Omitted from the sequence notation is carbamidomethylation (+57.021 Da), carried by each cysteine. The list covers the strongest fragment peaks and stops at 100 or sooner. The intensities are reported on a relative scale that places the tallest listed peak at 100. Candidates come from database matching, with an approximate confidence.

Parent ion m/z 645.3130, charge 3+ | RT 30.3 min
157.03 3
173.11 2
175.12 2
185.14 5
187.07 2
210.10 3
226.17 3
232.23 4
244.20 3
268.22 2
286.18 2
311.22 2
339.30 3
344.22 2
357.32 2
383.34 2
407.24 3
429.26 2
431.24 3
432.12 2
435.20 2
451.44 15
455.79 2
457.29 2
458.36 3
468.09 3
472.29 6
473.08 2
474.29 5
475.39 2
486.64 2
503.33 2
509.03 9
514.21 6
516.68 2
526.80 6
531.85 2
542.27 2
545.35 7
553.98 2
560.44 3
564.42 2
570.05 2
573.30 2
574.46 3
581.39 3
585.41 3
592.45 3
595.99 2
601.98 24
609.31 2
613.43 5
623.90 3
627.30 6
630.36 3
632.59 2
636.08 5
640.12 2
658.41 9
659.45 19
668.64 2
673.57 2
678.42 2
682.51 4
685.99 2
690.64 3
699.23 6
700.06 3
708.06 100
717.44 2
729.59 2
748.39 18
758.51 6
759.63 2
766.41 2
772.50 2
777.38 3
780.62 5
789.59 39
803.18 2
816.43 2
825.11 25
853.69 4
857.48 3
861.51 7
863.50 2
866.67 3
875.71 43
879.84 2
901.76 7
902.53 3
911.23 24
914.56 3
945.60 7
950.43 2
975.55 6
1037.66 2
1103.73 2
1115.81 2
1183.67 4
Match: IATAYPDADDLREAAEGR
Confidence: almost certain, 99%
PTMs: none
Share of listed intensity explained: 50%
Bond coverage: 11 of 17
Identified fragments: 708.06 [y13++] | 875.71 [y16++] | 789.59 [y14++] | 825.11 [y15++] | 911.23 [y17++] | 601.98 [y11++] | 659.45 [y12++] | 509.03 [y9++] | 185.14 [b2] | 232.23 [y2] | 175.12 [y1] | 286.18 [b3] | 503.33 [y5] | 357.32 [b4]

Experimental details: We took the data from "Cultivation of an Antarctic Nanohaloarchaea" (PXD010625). Conditions of this sample: run type: fraction series; organism: Candidatus Nanohaloarchaeum antarcticus with Halorubrum lacusprofundi (enrichment co-culture); material: cells (whole cell protein extract); extract: SDS-PAGE gel slice, in-gel trypsin digest; fraction: gel slice 175-315 kDa. The protein sample was treated with trypsin for digestion. Measured on Orbitrap Fusion Lumos. The fragment scans are low resolution (about ±0.5 m/z).